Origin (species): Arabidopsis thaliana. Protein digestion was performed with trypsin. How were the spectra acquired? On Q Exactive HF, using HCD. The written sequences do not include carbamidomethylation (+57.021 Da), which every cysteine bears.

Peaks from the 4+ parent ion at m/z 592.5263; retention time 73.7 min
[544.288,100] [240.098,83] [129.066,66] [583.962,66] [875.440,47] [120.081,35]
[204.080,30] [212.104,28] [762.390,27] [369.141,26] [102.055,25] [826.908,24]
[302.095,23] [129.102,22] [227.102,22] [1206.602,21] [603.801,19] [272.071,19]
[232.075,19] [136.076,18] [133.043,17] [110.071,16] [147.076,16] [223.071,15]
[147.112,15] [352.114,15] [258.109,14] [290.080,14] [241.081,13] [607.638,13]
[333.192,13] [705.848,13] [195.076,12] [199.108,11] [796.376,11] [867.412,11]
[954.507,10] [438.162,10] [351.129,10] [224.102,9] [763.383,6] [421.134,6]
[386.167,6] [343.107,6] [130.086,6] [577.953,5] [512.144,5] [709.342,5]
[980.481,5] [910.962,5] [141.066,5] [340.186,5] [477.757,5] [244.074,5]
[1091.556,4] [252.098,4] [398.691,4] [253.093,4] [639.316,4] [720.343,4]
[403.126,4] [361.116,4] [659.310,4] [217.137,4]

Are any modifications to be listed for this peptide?
No, there is none to report.

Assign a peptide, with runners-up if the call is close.
EQECAPELFRVPDHDPNWK (confidence 0.99)

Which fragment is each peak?
102.055 [a1+], 110.071 [immonium H], 120.081 [immonium F], 129.102 [y1-H2O+], 130.086 [y1-NH3+], 133.043 [immonium C(cam)], 147.112 [y1+], 199.108 [int. PE-CO], 204.080 [int. CA-CO], 212.104 [int. PN], 227.102 [int. PE], 232.075 [int. CA], 240.098 [b2-H2O+], 241.081 [b2-NH3+], 253.093 [int. DH], 258.109 [b2+], 272.071 [int. EC-H2O], 290.080 [int. EC], 333.192 [y2+], 340.186 [int. PEL], 343.107 [int. ECA-H2O], 361.116 [int. ECA], 369.141 [b3-H2O+], 398.691 [y6++], 544.288 [y4+], 583.962 [y14+++], 607.638 [y15+++], 659.310 [y5+], 705.848 [y11++], 720.343 [b12-NH3++], 762.390 [y12++], 796.376 [y6+], 826.908 [y13++], 875.440 [y14++], 910.962 [y15++]

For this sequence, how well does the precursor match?
Calculated m/z: 592.5260; error: +0.5 ppm.

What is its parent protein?
ADP-glucose phosphorylase (At5g18200, Q9FK51), residues 70 to 88; it is shared, with other genes numbering 2.

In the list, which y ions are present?
y1, y2, y4, y5, y6, y11, y12, y13, y14 and y15.

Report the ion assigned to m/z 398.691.
The signal at m/z 398.691 is annotated y6++: the last 6 residues (HDPNWK), charge 2+.